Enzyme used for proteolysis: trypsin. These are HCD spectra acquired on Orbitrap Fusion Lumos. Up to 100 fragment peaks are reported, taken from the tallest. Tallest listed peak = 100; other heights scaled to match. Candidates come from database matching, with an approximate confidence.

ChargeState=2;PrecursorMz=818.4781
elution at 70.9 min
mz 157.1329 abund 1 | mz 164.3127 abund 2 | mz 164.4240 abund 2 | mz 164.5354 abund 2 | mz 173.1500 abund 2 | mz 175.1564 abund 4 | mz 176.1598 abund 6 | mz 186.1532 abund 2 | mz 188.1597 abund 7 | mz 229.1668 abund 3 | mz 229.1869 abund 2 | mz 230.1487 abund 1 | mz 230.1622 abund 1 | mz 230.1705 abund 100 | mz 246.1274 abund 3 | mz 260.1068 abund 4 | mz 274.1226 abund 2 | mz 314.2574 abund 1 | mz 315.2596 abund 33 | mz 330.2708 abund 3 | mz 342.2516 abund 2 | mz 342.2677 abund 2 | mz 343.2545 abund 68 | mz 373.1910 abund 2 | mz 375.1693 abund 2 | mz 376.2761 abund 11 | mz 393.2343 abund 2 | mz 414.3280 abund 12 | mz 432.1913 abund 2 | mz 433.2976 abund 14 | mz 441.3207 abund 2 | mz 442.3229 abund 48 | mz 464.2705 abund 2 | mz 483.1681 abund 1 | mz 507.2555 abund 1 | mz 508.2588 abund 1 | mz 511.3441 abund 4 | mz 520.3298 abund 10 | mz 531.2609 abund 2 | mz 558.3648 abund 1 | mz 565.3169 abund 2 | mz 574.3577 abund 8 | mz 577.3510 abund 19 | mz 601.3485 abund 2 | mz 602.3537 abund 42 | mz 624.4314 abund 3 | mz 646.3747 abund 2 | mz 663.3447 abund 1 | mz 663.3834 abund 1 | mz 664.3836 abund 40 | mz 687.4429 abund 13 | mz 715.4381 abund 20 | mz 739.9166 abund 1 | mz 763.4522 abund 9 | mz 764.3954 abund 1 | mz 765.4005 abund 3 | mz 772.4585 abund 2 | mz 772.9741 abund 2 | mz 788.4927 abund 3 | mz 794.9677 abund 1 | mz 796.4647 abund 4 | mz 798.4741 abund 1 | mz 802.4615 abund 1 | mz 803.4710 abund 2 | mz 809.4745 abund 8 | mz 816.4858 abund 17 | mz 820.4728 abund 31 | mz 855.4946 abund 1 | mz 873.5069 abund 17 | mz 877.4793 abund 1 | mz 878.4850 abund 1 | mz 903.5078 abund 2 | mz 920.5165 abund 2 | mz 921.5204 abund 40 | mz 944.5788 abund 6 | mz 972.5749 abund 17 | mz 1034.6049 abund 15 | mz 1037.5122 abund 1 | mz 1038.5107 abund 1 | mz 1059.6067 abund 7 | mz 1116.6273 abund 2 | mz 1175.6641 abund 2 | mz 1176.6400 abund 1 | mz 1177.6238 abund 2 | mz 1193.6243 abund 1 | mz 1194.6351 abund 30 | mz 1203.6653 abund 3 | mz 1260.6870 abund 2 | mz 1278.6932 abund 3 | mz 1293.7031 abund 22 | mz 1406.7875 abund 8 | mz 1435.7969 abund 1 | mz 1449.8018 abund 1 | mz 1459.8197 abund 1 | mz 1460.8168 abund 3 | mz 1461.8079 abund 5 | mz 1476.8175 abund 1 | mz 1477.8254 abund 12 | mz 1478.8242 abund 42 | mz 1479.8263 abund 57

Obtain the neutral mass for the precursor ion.
A neutral mass of 1634.942 Da follows from (m/z − 1.00728) × 2.

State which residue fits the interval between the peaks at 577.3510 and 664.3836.
Here the gap is 87.0326, a match for serine (S) with its residue mass of 87.0320.

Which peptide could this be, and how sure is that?
1. (tmt)-LVC(cam)ITGVSGSGK(tmt) (99%)

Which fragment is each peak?
230.1705 = whole tag | 246.1274 = C(cam)I-CO internal | 260.1068 = VC(cam) internal | 274.1226 = C(cam)I internal | 315.2596 = a1+ | 343.2545 = b1+ | 373.1910 = VC(cam)I internal | 375.1693 = C(cam)IT internal | 376.2761 = y1+ | 414.3280 = a2+ | 432.1913 = C(cam)ITG internal | 433.2976 = y2+ | 442.3229 = b2+ | 520.3298 = y3+ | 574.3577 = a3+ | 577.3510 = y4+ | 602.3537 = b3+ | 646.3747 = y5-H2O+ | 664.3836 = y5+ | 687.4429 = a4+ | 715.4381 = b4+ | 763.4522 = y6+ | 788.4927 = a5+ | 798.4741 = b5-H2O+ | 802.4615 = y7-H2O+ | 809.4745 = prec-H2O++ | 816.4858 = b5+ | 820.4728 = y7+ | 855.4946 = b6-H2O+ | 873.5069 = b6+ | 903.5078 = y8-H2O+ | 921.5204 = y8+ | 944.5788 = a7+ | 972.5749 = b7+ | 1034.6049 = y9+ | 1059.6067 = b8+ | 1116.6273 = b9+ | 1175.6641 = a10+ | 1194.6351 = y10+ | 1203.6653 = b10+ | 1260.6870 = b11+ | 1293.7031 = y11+

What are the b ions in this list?
b1, b2, b3, b4, b5, b6, b7, b8, b9, b10 and b11.

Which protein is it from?
UvrABC system protein A (uvrA, Q31PZ0), residues 692 to 703.

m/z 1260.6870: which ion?
What appears at m/z 1260.6870 is b11+, namely the first 11 residues (LVCITGVSGSG), charge 1+.

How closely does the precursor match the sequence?
From the calculated m/z, 818.4788, an error of -0.9 ppm follows.